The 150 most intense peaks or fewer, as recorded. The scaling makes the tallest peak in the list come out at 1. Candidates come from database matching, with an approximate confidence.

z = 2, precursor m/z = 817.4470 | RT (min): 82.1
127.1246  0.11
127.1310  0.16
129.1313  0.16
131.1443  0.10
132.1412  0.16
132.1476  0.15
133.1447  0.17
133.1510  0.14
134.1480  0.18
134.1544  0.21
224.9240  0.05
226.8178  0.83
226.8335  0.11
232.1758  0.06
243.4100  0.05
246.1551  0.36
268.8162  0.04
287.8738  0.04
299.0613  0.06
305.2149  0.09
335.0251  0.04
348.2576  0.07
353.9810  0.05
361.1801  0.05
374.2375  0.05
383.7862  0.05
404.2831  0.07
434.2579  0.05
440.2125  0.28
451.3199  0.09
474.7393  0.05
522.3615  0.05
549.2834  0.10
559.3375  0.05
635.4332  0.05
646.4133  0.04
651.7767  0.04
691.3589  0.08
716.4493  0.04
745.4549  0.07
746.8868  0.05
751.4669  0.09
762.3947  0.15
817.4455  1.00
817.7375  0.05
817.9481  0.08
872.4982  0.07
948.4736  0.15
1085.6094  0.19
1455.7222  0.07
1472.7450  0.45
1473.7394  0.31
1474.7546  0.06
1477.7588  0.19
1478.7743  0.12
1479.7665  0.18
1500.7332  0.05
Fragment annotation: 246.16 = y2; 361.18 = y3; 872.50 = y7; 1085.61 = y10; 434.26 = b1; 549.28 = b2; 691.36 = b4; 762.39 = b5; 948.47 = b6; 817.45 = precursor++; 305.21 = cleaved tag; 127.12 = reporter; 127.13 = reporter; 129.13 = reporter; 131.14 = reporter; 132.14 = reporter; 132.15 = reporter; 133.14 = reporter; 133.15 = reporter; 134.15 = reporter; 134.15 = reporter; 817.95 = precursor++ 13C
Top hit: [TMTpro]-EDAAAWIVLDAR (prob. 0.99)
Monoisotopic mass: 1632.8796 Da; Mass error: -0.1 ppm; Intensity explained: 50%; Bond coverage: 7 of 11; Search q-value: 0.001; Precursor neutral mass: 1632.879 Da

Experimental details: Sample from Bdellovibrio bacteriovorus HD100. The sample: strain: HD100 and K-12 MG1655; material: cell pellet; genotype: wild type; medium: Ca/HEPES buffer. Enzymatic digestion was performed using trypsin. Analysis was carried out on Orbitrap Fusion Lumos.